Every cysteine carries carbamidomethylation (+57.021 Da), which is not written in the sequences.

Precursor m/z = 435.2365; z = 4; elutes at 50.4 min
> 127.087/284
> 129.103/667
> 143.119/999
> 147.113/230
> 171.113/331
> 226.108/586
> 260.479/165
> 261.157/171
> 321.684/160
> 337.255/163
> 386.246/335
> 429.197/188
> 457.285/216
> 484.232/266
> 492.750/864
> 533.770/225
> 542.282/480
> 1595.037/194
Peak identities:
129.103 y1-H2O
143.119 a2
147.113 y1
171.113 b2
261.157 y2
429.197 b4
484.232 y9-NH3(2+)
492.750 y9(2+)
533.770 y10-NH3(2+)
542.282 b5
Putative IDs: {"GIEELLVGGSHQKENK": "highly likely, 90%"}
Modifications: none | Elemental formula: C74H124N22O26 | Calculated monoisotopic mass: 1736.9057 Da | Error: +6.4 ppm | Intensity explained: 68% | Bonds covered: 6 of 15

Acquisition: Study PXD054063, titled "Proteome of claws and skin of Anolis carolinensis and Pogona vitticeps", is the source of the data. Organisms in this study: Anolis carolinensis and Pogona vitticeps. Proteins were digested with trypsin. Acquisition: HCD on Orbitrap Exploris 480.